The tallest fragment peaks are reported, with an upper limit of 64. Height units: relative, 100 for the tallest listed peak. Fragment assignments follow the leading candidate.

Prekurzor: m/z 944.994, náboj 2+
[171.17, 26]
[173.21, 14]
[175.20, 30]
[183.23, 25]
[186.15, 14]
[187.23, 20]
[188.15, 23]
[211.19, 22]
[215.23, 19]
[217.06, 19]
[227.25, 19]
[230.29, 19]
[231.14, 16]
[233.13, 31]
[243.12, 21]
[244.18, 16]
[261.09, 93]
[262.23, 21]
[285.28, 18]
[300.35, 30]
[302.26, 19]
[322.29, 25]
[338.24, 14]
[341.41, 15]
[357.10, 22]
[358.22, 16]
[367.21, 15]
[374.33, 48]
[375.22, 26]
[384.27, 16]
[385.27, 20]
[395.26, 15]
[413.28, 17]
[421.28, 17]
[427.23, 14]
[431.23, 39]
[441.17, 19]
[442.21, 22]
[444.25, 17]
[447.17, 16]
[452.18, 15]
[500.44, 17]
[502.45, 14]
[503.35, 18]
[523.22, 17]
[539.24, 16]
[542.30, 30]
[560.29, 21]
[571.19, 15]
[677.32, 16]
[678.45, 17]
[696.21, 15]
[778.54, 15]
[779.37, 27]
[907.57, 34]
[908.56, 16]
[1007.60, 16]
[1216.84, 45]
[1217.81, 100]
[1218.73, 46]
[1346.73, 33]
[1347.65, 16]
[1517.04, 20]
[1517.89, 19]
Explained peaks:
  175.20 y1 +R
  322.29 y2 +F
  421.28 y3 +V
  677.32 y6 +AAN
  778.54 y7 +T
  907.57 y8 +E
  1216.84 y11 +PLV
  261.09 b2 +ME
  374.33 b3 +L
  431.23 b4 +G
  243.12 b2-H2O
  413.28 b4-H2O
  233.13 a2
  908.56 y8 isotope
Candidate sequences:
1) MELGIEPLVETAANVFR, probability 99%
Modified residues: none
Formula: C84H137N21O26S
Theoretical neutral mass: 1887.9764 Da
Matched intensity: 30%
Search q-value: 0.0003
Precursor neutral mass: 1887.973 Da
Order taken from the database: M1-E2, I5-E6, P7-V9, A12-N14

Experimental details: organism=Apis mellifera. Recorded for this sample: material: hemocytes; extract: cell-surface tryptic shaving peptides. The sample was digested using trypsin. The spectra come from Orbitrap Exploris 240, and fragmentation was by HCD. Fragment masses are of low resolution, good to about 0.5 m/z.